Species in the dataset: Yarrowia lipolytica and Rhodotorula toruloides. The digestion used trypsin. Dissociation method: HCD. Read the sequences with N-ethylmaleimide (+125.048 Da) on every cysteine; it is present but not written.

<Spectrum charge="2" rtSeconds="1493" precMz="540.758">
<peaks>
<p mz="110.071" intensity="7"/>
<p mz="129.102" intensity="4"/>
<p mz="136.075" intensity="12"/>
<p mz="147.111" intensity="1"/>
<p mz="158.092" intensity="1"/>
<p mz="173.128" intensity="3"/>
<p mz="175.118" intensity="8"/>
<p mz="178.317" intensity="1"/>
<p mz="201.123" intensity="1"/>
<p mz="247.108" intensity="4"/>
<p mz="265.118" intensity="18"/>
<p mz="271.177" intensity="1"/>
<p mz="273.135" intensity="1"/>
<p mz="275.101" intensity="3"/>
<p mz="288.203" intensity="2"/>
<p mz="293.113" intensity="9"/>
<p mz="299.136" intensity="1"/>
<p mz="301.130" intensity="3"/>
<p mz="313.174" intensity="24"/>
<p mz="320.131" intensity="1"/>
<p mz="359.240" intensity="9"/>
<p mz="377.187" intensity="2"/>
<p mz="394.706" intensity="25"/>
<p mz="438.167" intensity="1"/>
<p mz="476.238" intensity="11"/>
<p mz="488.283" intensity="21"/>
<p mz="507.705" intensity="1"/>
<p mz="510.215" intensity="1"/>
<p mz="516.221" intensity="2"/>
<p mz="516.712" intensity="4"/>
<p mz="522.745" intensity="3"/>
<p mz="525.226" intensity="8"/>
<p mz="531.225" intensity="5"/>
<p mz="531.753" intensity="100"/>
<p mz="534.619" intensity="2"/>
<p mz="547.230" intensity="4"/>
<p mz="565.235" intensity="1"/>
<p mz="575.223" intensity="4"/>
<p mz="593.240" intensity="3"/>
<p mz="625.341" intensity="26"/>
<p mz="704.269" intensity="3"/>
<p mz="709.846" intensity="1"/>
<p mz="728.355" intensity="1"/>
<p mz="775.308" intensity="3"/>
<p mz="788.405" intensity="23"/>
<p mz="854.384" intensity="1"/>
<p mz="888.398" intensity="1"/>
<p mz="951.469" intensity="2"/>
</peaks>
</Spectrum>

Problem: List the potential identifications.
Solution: EYYHEALR
Reliability: 0.99

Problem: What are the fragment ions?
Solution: {"110.071": "Imm-H", "136.075": "Imm-Y", "158.092": "y1-NH3+", "175.118": "y1+", "265.118": "a2+", "271.177": "y2-NH3+", "273.135": "internal YH-CO", "275.101": "b2-H2O+", "288.203": "y2+", "293.113": "b2+", "301.130": "internal YH", "313.174": "y5++", "359.240": "y3+", "394.706": "y6++", "438.167": "b3-H2O+", "476.238": "y7++", "488.283": "y4+", "531.753": "parent-H2O++", "575.223": "b4-H2O+", "593.240": "b4+", "625.341": "y5+", "704.269": "b5-H2O+", "775.308": "b6-H2O+", "788.405": "y6+", "951.469": "y7+"}

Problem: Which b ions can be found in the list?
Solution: b2 and b4.

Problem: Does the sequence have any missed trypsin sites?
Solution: None were missed.

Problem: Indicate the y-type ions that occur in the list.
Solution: y1, y2, y3, y4, y5, y6 and y7.